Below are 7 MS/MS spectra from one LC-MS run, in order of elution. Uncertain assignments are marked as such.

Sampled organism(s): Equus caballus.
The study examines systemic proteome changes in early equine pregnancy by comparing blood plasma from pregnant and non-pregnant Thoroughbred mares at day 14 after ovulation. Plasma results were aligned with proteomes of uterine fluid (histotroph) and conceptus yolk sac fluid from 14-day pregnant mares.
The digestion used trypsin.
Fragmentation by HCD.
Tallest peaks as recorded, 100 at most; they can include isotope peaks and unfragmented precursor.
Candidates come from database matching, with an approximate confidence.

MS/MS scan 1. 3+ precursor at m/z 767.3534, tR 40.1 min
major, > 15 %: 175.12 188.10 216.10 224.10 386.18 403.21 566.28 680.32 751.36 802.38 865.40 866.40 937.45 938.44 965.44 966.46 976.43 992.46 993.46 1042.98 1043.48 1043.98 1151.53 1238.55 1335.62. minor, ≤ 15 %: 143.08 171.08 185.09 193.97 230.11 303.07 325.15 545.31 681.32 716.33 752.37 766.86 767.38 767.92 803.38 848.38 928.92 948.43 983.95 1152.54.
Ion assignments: y3 at 403.21, y7 at 865.40, b8 at 965.44, a8 at 937.45, y18++ M+1 at 1043.48, y8 at 993.46, y5 at 680.32, y6 at 751.36, y18++ at 1042.98, y3-NH3 at 386.18, b2 at 216.10, y12 at 1335.62, y1 at 175.12, a2 at 188.10, y4 at 566.28, y7 M+1 at 866.40, a8 M+1 at 938.44, b8 M+1 at 966.46, y10 at 1151.53, y18++ M+2 at 1043.98, b7 at 802.38, y11 at 1238.55, y8-NH3 at 976.43, y17++ at 992.46, int(PS) at 185.09, y17-NH3++ at 983.95, y10 M+1 at 1152.54, y7-NH3 at 848.38, int(TQ) at 230.11, y5 M+1 at 681.32, b8-NH3 at 948.43
Sequences that fit:
1. NTTQNRSYPSGTQNANYPMR - 99%
Monoisotopic mass: 2299.0400 Da | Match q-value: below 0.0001

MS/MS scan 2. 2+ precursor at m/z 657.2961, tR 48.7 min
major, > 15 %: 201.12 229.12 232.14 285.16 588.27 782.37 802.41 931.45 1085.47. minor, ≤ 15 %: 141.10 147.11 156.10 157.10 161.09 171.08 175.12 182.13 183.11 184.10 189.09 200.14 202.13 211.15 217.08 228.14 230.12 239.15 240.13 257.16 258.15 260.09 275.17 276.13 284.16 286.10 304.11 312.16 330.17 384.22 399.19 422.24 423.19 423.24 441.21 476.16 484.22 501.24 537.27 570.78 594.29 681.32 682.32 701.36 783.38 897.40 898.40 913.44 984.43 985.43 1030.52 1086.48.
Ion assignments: a2 at 201.12, b2 at 229.12, y10 at 1085.47, y7 at 782.37, y6 at 681.32, y9 at 984.43, y8 at 897.40, y3 at 422.24, a2 M+1 at 202.13, int(TS-H2O) at 171.08, int(TS-CO) at 161.09, b3-H2O at 312.16, int(TSD-H2O) at 286.10, y2 at 275.17, int(TS) at 189.09, y1 at 147.11, y2-NH3 at 258.15, y7 M+1 at 783.38, b3 at 330.17, y10 M+1 at 1086.48, y9 M+1 at 985.43, int(TSD) at 304.11, y5 at 594.29, int(FQ) at 276.13, y2-H2O at 257.16, y8 M+1 at 898.40, int(SGD) at 260.09, int(DT) at 217.08, b4-H2O at 399.19, y4 at 537.27, y6 M+1 at 682.32, y3 M+1 at 423.24, b2 M+1 at 230.12
Sequences that fit:
1. DITSDTSGDFQK - 99%
Monoisotopic mass: 1312.5783 Da | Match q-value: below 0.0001

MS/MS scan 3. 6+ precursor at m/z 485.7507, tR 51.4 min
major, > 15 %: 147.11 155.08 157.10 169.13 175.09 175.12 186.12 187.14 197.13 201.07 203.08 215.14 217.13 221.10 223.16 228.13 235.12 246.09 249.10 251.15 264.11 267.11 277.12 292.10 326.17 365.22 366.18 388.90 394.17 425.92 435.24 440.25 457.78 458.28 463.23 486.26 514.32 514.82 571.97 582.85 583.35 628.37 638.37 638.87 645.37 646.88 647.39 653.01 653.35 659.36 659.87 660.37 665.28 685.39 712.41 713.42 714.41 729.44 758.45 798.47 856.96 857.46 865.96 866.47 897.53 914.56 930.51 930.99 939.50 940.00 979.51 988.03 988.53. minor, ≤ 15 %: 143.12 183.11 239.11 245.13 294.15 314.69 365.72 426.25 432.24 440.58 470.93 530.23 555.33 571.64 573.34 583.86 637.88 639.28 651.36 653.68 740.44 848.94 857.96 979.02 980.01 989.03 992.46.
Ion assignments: y10++ at 582.85, y1 at 175.12, b2 at 157.10, y8++ at 457.78, y9++ at 514.32, y11++ at 646.88, y10++ M+1 at 583.35, y11-NH3++ at 638.37, y8++ M+1 at 458.28, b3 at 228.13, int(PVEH) at 463.23, y6++ at 365.22, y6-NH3 at 712.41, y6 at 729.44, y16++ at 865.96, y11++ M+1 at 647.39, y9++ M+1 at 514.82, y16-H2O++ at 856.96, y18++ M+1 at 988.53, y16-H2O++ M+1 at 857.46, y17++ at 939.50, int(PVE) at 326.17, y10+++ at 388.90, y11-NH3++ M+1 at 638.87, y8 at 914.56, y16++ M+1 at 866.47, y12-H2O++ at 714.41, y17++ M+1 at 940.00, y18++ at 988.03, y18-NH3++ at 979.51, y8-NH3 at 897.53, int(VEH) at 366.18, y6-NH3 M+1 at 713.42, y10++ M+2 at 583.86, y11-H2O++ at 637.88, int(PSTIR) at 555.33, y6++ M+1 at 365.72, y16-H2O++ M+2 at 857.96, y18-H2O++ at 979.02, int(PFGGGN) at 530.23, y18++ M+2 at 989.03, y18-NH3++ M+1 at 980.01
Sequences that fit:
1. GVAMNPVEHPFGGGNH(ox)QHIGKPSTIRR - 50%
2. GVAM(ox)NPVEHPFGGGNHQHIGKPSTIRR - 35%

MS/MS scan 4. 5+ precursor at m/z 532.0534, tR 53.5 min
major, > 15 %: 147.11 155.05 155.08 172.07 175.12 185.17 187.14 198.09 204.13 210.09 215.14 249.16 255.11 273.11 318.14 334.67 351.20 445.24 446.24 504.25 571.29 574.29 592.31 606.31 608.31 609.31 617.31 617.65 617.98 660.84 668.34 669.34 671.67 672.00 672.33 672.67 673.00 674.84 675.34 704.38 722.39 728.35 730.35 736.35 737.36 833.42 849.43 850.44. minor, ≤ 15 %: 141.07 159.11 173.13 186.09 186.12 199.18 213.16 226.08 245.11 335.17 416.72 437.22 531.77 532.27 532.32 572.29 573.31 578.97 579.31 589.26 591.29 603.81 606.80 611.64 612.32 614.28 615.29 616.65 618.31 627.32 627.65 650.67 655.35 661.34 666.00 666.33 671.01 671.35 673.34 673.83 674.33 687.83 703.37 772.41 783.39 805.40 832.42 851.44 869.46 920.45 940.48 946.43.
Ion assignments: y6 at 668.34, b2 at 172.07, y6++ at 334.67, y6 M+1 at 669.34, y5 at 571.29, b2-NH3 at 155.05, int(PGY) at 318.14, y2 at 204.13, y3 at 351.20, y1 at 147.11, y6++ M+1 at 335.17, y5 M+1 at 572.29, y2-H2O at 186.12, int(AGG) at 186.09, y7 at 805.40, b3-NH3 at 226.08
Sequences that fit:
1. GNAGGM(ox)HHHRINFDKYHPGYFGK - 90%
Monoisotopic mass: 2655.2302 Da | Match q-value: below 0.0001

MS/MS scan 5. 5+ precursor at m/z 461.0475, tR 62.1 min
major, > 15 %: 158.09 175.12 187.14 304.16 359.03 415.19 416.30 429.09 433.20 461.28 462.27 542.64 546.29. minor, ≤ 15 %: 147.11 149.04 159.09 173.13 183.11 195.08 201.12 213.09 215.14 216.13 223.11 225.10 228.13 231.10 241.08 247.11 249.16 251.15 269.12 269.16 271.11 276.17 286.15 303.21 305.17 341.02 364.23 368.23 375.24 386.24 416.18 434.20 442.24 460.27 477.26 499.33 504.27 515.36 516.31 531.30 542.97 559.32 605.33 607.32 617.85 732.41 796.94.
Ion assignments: y1 at 175.12, y3 at 433.20, y2 at 304.16, y3-H2O at 415.19, y4 at 546.29, y1-NH3 at 158.09, y3 M+1 at 434.20, b4 at 386.24, b4-H2O at 368.23, y2-H2O at 286.15, int(ILH) at 364.23, b5 at 499.33, int(TE-H2O) at 213.09, b13++ at 732.41, int(LH) at 251.15, b7++ at 375.24, y3-NH3 at 416.18, b3-H2O at 269.16, int(TE) at 231.10, y2 M+1 at 305.17
Sequences that fit:
1. GTKVILHLKEDQTEYLEER - 99%
Monoisotopic mass: 2300.2012 Da | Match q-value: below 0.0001

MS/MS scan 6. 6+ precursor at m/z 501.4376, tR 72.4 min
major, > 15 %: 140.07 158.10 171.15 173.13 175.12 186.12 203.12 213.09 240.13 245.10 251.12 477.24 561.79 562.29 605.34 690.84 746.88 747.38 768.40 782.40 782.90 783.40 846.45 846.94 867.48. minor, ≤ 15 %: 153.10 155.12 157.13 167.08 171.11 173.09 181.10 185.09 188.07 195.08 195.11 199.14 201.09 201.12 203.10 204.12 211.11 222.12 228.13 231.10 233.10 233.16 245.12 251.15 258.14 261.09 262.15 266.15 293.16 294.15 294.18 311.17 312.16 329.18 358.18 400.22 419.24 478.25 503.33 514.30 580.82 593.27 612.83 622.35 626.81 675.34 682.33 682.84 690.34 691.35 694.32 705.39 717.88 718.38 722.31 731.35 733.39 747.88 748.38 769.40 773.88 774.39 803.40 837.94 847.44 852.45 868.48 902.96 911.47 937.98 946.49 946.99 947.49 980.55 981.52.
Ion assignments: y5 at 477.24, a2 at 171.15, y1 at 175.12, y7 at 768.40, y6 at 605.34, y8 at 867.48, y5 M+1 at 478.25, y11-CH4SO++ at 580.82, b9 at 946.49, y9 at 980.55, y2 at 262.15, y11++ at 612.83, y2-NH3 at 245.12, b2 at 199.14, y8 M+1 at 868.48, y7 M+1 at 769.40, b19+++ at 675.34, y13++ at 705.39
Sequences that fit:
1. VVQGKEPAHLMSLFGGKPM(ox)IVYKGGTSR - 85%
Monoisotopic mass: 3002.5834 Da | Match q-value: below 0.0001

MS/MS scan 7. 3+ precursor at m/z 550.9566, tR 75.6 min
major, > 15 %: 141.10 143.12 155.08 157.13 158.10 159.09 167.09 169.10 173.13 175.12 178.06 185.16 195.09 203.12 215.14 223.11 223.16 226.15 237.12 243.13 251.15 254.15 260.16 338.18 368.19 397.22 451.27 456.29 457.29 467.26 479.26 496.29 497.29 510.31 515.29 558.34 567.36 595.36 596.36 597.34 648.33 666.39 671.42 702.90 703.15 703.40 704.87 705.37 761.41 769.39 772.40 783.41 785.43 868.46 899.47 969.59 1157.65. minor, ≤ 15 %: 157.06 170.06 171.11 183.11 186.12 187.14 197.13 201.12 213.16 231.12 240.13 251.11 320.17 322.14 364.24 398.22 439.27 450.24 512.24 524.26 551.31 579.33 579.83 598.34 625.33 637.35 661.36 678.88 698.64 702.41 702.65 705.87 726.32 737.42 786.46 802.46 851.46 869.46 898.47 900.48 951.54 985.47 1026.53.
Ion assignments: imm. W at 159.09, b6 at 595.36, b5 at 496.29, y3 at 397.22, y5 at 597.34, int(SIH) at 338.18, b9 at 868.46, y2-NH3 at 243.13, a6 at 567.36, b6 M+1 at 596.36, int(PGVN) at 368.19, b7 at 666.39, b2 at 226.15, b5 M+1 at 497.29, b5-NH3 at 479.26, y6 at 783.41, y4 at 510.31, y2 at 260.16, int(PGV) at 254.15, int(PGVNV) at 467.26, y5 M+1 at 598.34, int(SIH-H2O) at 320.17, b5-NH3++ at 240.13, y5-H2O at 579.33, y8 at 985.47, b4-NH3++ at 183.11, y3 M+1 at 398.22, b9 M+1 at 869.46, b4-H2O at 364.24, int(WSIH) at 524.26
Sequences that fit:
1. KPGVNVASDWSIHLQ - 99%
Monoisotopic mass: 1649.8526 Da | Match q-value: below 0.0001
Likely co-fragmented peptide: MVTYGMANLLTGPKR/3 at m/z 551.29, with y1 at 175.12, b2 at 231.12, y4 at 457.29, y5 at 558.34, y6 at 671.42, y9 at 969.59, y11 at 1157.65